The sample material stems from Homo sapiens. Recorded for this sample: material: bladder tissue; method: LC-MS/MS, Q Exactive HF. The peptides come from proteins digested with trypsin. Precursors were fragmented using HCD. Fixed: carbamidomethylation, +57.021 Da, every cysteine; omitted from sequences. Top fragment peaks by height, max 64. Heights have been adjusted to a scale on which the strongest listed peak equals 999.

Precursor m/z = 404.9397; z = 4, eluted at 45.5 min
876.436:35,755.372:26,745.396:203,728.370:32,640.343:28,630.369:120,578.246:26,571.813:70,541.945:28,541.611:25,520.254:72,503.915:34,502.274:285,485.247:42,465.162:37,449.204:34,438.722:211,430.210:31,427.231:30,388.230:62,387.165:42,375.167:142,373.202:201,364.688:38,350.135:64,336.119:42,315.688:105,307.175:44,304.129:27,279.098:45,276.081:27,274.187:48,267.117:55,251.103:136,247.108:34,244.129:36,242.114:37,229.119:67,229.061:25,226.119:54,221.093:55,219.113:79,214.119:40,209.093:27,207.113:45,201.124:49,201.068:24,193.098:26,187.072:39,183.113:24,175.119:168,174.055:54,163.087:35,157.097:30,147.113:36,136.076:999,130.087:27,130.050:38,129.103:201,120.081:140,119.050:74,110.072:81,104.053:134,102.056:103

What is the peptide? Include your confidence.
IDYGEYMDKNNVR (99%)

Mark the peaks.
y1 175.119, y2 274.187, y3 388.230, y4 502.274, y5 630.369, y5(2+) 315.688, y6 745.396, y6(2+) 373.202, y7 876.436, y7(2+) 438.722, y8(2+) 520.254, b2 229.119, b4 449.204, b5 578.246, y4-NH3 485.247, y5-NH3(2+) 307.175, y6-NH3 728.370, y6-NH3(2+) 364.688, y7-NH3(2+) 430.210, a2 201.124, int. GE 187.072, int. YG-CO 193.098, int. NV 214.119, int. YG 221.093, int. DK 244.129, int. DY-CO 251.103, int. DY 279.098, int. DYG 336.119, int. YGE 350.135, int. MDK 375.167, int. DYGE 465.162, immonium E 102.056, immonium M 104.053, immonium Y 136.076

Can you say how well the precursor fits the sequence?
By calculation the m/z is 404.9398, which means an error of -0.2 ppm.